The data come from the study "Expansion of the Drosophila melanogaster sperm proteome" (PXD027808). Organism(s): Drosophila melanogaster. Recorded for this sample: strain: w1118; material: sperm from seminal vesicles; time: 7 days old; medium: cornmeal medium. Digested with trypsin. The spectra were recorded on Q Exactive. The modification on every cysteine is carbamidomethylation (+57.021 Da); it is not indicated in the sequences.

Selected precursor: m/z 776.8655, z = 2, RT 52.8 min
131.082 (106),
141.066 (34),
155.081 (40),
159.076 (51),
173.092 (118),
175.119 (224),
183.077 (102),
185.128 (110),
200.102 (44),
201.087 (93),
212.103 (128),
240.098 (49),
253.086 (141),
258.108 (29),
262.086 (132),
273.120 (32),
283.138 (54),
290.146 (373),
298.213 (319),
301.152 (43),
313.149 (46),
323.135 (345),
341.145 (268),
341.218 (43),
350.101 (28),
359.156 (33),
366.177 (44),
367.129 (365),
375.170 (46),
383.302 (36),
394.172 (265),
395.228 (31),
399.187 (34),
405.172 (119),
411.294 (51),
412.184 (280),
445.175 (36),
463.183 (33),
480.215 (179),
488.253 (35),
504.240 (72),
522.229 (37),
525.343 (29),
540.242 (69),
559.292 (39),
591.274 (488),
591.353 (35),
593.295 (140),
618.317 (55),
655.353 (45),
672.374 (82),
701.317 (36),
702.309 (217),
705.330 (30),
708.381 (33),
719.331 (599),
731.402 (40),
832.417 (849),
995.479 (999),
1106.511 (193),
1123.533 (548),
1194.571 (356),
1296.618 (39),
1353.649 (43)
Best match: EAGTAQYLQSVDDR
Estimated confidence: very high
Not ruled out: -
Mods: none
Molecular formula: C64H101N19O26
Calculated mass: 1551.7165 Da
Intensity explained: 67%
Cleavages seen: 12 of 13
Protein match: Succinate dehydrogenase [ubiquinone] iron-sulfur subunit, mitochondrial (SdhBL, Q8SXL9)
Measured neutral mass: 1551.716 Da
Order taken from the database: E1-A2
Explained peaks: 995.479 (y8); 832.417 (y7); 719.331 (y6); 1123.533 (y9); 591.274 (y5); 290.146 (y2); 1194.571 (y10); 412.184 (b5-18); 341.145 (b4-18); 175.119 (y1); 702.309 (y6-17); 1106.511 (y9-17); 405.172 (y3); 173.092 (a2); 131.082 (GT-28 internal); 183.077 (b2-18); 201.087 (b2); 504.240 (y4); 540.242 (b6-18); 283.138 (TAQ-18 internal); 159.076 (GT internal); 240.098 (b3-18); 200.102 (AQ internal); 301.152 (TAQ internal); 701.317 (y6-18); 141.066 (GT-18 internal); 359.156 (b4); 273.120 (y2-17); 258.108 (b3)